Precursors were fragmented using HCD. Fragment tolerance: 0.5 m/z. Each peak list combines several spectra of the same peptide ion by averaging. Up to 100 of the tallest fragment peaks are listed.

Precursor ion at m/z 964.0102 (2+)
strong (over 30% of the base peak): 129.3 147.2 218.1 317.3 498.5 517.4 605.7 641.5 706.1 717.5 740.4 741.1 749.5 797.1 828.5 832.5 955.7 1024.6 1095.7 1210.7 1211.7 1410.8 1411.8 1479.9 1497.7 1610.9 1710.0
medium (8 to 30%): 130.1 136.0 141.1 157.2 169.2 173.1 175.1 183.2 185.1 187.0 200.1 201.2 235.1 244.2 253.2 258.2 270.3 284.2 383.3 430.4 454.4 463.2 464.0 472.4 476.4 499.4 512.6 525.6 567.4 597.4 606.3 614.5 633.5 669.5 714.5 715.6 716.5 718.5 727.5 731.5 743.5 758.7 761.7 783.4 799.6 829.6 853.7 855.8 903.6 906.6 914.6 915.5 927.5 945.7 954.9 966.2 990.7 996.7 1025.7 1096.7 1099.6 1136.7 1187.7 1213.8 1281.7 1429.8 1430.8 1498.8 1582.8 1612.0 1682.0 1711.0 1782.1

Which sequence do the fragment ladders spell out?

The 2+ precursor ion, m/z 964.0102, has neutral mass 1926.006 Da.

Beginning at water plus a proton (19.018), read the y ions from the C-terminus:
y1 147.2: +128.2 = K/Q
y2 218.1: +70.9 = A
y3 317.3: +99.2 = V
y4 430.4: +113.1 = L/I
y5 517.4: +87.0 = S
y7 717.5: +200.1 = possibly A + E, or C + P, or L/I + S, or T + V
y8 832.5: +115.0 = D
y9 903.6: +71.1 = A
y11 1099.6: +196.0 = possibly P + V
y12 1213.8: +114.2 = N
y14 1429.8: +216.0 = possibly C + L/I, or D + T, or E + S
MH+ - last y ion: 497.2 = a gap that this step does not resolve

b ladder from the N-terminus, baseline proton = 1.007:
b2 270.3: +269.3 = possibly L/I + R
b3 383.3: +113.0 = L/I
b4 498.5: +115.2 = D
b6 714.5: +216.0 = possibly C + L/I, or D + T, or E + S
b7 828.5: +114.0 = N
b9 1024.6: +196.1 = possibly P + V
b10 1095.7: +71.1 = A
b11 1210.7: +115.0 = D
b12 1281.7: +71.0 = A
b13 1410.8: +129.1 = E
b14 1497.7: +86.9 = S
b15 1610.9: +113.2 = L/I
b16 1710.0: +99.1 = V
What is left from the last b ion to MH+ less water: 199.0 = possibly A + K/Q

So far the sequence reads <gap 269.3>LD<gap 216.0>N<gap 196.1>ADAESLVA(K/Q), with masses in place of the unread parts. L = Leu or Ile.

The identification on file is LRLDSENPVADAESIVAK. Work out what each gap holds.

LR weighs 269.185, for the gap of 269.3.
SE weighs 216.075, for the gap of 216.0.
PV weighs 196.121, for the gap of 196.1.
Whole peptide: calculated 1926.006 Da, measured 1926.006.

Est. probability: 0.99
Marked peaks:
| m/z | ion |
|---|---|
| 147.2 | y(1) |
| 200.1 | y(2)-H2O |
| 218.1 | y(2) |
| 253.2 | b(2)-NH3 |
| 270.3 | b(2) |
| 317.3 | y(3) |
| 383.3 | b(3) |
| 430.4 | y(4) |
| 498.5 | b(4) |
| 517.4 | y(5) |
| 567.4 | b(5)-H2O |
| 641.5 | b(12)++ |
| 706.1 | b(13)++ |
| 714.5 | b(6) |
| 717.5 | y(7) |
| 718.5 | y(7) M+1 |
| 749.5 | b(14)++ |
| 828.5 | b(7) |
| 829.6 | b(7) M+1 |
| 832.5 | y(8) |
| 903.6 | y(9) |
| 1024.6 | b(9) |
| 1025.7 | b(9) M+1 |
| 1095.7 | b(10) |
| 1096.7 | b(10) M+1 |
| 1099.6 | y(11) |
| 1210.7 | b(11) |
| 1211.7 | b(11) M+1 |
| 1213.8 | y(12) |
| 1281.7 | b(12) |
| 1410.8 | b(13) |
| 1411.8 | b(13) M+1 |
| 1429.8 | y(14) |
| 1430.8 | y(14) M+1 |
| 1479.9 | b(14)-H2O |
| 1497.7 | b(14) |
| 1498.8 | b(14) M+1 |
| 1610.9 | b(15) |
| 1612.0 | b(15) M+1 |
| 1682.0 | a(16) |
| 1710.0 | b(16) |
| 1711.0 | b(16) M+1 |